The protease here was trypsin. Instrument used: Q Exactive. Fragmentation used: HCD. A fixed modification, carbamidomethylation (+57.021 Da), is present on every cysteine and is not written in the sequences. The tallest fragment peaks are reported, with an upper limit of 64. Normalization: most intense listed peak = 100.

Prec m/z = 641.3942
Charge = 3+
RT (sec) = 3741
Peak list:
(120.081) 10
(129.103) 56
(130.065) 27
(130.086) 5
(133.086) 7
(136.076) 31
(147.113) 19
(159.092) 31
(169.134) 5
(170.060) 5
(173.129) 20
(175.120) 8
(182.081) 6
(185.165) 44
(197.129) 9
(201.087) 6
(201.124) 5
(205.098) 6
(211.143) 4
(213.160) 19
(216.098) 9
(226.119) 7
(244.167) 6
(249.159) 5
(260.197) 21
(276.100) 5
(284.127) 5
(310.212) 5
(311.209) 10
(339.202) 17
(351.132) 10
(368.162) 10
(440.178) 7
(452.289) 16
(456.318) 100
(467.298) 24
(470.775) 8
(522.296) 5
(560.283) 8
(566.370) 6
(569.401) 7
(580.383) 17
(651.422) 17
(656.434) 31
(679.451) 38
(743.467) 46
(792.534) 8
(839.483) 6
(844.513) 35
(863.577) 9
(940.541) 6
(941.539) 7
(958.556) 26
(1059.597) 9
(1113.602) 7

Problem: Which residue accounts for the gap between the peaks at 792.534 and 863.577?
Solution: The interval measures 71.043 and matches alanine (A), residue mass 71.037.

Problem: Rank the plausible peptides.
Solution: IVKPAGILATNTSSIPVIK
Est. probability: 99%
Next best: none close

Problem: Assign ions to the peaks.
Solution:
- 129.10: y1-18
- 130.09: y1-17
- 147.11: y1
- 169.13: int(PV-28)
- 173.13: int(SI-28)
- 185.17: a2
- 197.13: int(PV)
- 201.12: int(SI)
- 211.14: b4-17^2
- 213.16: b2
- 216.10: int(TN)
- 226.12: int(PAG)
- 260.20: y2
- 310.21: int(IPV)
- 339.20: int(PAGI)
- 452.29: int(PAGIL)
- 456.32: y4
- 470.78: y9-18^2
- 566.37: b6
- 569.40: y5
- 656.43: y6
- 679.45: b7
- 743.47: y7
- 792.53: b8
- 844.51: y8
- 863.58: b9
- 940.54: y9-18
- 941.54: y9-17
- 958.56: y9
- 1059.60: y10

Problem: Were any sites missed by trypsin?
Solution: No site was missed.